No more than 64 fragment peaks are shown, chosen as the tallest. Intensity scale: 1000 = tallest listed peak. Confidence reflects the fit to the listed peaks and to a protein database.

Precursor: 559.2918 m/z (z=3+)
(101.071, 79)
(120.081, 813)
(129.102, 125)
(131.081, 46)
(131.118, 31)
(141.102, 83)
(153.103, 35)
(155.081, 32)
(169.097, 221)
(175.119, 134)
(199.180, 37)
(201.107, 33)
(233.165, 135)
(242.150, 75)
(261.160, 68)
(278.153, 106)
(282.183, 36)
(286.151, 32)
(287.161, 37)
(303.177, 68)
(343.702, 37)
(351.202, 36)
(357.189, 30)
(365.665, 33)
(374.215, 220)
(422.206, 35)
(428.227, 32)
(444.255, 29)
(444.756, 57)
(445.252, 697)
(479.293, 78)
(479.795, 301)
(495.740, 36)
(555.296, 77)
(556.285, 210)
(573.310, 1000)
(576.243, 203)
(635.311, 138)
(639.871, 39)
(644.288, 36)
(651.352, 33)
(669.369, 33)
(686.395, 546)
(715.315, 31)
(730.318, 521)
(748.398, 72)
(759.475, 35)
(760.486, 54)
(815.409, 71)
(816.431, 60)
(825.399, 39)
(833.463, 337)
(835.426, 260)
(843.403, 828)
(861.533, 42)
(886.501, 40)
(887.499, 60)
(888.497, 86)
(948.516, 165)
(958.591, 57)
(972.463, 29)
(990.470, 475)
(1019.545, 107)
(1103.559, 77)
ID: KASC(pam)DPGLFLQAAQR
Confidence in the match: likely, 70%
Precursor neutral mass: 1674.854 Da
Marked peaks:
(101.071, 79) [Q immonium]
(120.081, 813) [F immonium]
(129.102, 125) [?]
(131.081, 46) [?]
(131.118, 31) [?]
(141.102, 83) [?]
(153.103, 35) [?]
(155.081, 32) [int(PG)]
(169.097, 221) [?]
(175.119, 134) [y1+]
(199.180, 37) [?]
(201.107, 33) [?]
(233.165, 135) [int(LF-CO)]
(242.150, 75) [int(LQ)]
(261.160, 68) [int(LF)]
(278.153, 106) [?]
(282.183, 36) [?]
(286.151, 32) [y2-NH3+]
(287.161, 37) [y5++]
(303.177, 68) [y2+]
(343.702, 37) [y6++]
(351.202, 36) [?]
(357.189, 30) [y3-NH3+]
(365.665, 33) [b7++]
(374.215, 220) [y3+]
(422.206, 35) [b8++]
(428.227, 32) [y4-NH3+]
(444.255, 29) [?]
(444.756, 57) [?]
(445.252, 697) [y4+]
(479.293, 78) [?]
(479.795, 301) [?]
(495.740, 36) [b9++]
(555.296, 77) [?]
(556.285, 210) [y5-NH3+]
(573.310, 1000) [y5+]
(576.243, 203) [b5+]
(635.311, 138) [?]
(639.871, 39) [?]
(644.288, 36) [?]
(651.352, 33) [?]
(669.369, 33) [y6-NH3+]
(686.395, 546) [y6+]
(715.315, 31) [?]
(730.318, 521) [b7+]
(748.398, 72) [?]
(759.475, 35) [?]
(760.486, 54) [?]
(815.409, 71) [a8+]
(816.431, 60) [y7-NH3+]
(825.399, 39) [b8-H2O+]
(833.463, 337) [y7+]
(835.426, 260) [?]
(843.403, 828) [b8+]
(861.533, 42) [?]
(886.501, 40) [?]
(887.499, 60) [?]
(888.497, 86) [?]
(948.516, 165) [?]
(958.591, 57) [?]
(972.463, 29) [b9-H2O+]
(990.470, 475) [b9+]
(1019.545, 107) [?]
(1103.559, 77) [b10+]

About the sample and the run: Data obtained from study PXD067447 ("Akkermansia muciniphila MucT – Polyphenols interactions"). The origin of the sample is Akkermansia muciniphila ATCC BAA-835. Sample details: strain: MucT (ATCC BAA-835); material: cells; medium: basal medium; treatment: vehicle control; time: 21 h. The digesting enzyme was trypsin. The mass spectrometer used was Orbitrap Exploris 480, with HCD as the fragmentation method.